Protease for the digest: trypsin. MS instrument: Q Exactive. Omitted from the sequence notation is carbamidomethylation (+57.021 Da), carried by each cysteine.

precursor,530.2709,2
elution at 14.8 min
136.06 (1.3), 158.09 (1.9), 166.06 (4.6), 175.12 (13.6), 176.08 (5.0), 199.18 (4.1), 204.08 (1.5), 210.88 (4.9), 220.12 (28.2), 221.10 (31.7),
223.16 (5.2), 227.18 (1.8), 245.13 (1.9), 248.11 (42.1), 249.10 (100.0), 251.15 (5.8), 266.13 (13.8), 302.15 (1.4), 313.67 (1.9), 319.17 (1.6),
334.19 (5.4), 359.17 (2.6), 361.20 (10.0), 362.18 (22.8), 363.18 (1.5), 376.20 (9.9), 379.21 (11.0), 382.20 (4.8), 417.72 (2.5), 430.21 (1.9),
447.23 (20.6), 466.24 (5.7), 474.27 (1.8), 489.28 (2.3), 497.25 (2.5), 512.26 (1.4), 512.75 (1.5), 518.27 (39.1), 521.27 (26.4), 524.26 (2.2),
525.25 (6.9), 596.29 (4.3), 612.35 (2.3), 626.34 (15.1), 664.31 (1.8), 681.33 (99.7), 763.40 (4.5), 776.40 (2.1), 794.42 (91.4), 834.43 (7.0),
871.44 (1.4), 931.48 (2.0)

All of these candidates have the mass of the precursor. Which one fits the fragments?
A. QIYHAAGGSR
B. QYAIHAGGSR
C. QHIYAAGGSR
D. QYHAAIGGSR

C
The number of matched b and y ions is 7 for A, 6 for B, 11 for C and 6 for D.

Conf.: confident, 99%
Identified fragments: 158.09 -> y1-17, 175.12 -> y1, 223.16 -> int HI-28, 245.13 -> y2-17, 248.11 -> b2-18, 249.10 -> b2-17, 251.15 -> int HI, 266.13 -> b2, 302.15 -> y3-17, 319.17 -> y3, 359.17 -> y4-17, 361.20 -> b3-18, 362.18 -> b3-17, 376.20 -> y4, 379.21 -> b3, 430.21 -> y5-17, 447.23 -> y5, 466.24 -> y9^2, 518.27 -> y6, 521.27 -> parent-18^2, 524.26 -> b4-18, 525.25 -> b4-17, 596.29 -> b5-17, 664.31 -> y7-17, 681.33 -> y7, 794.42 -> y8, 931.48 -> y9
Another precursor seems to contribute: LLAHHNSLR [z=2] - 227.18 -> b2, 489.28 -> y4, 626.34 -> y5, 763.40 -> y6, 834.43 -> y7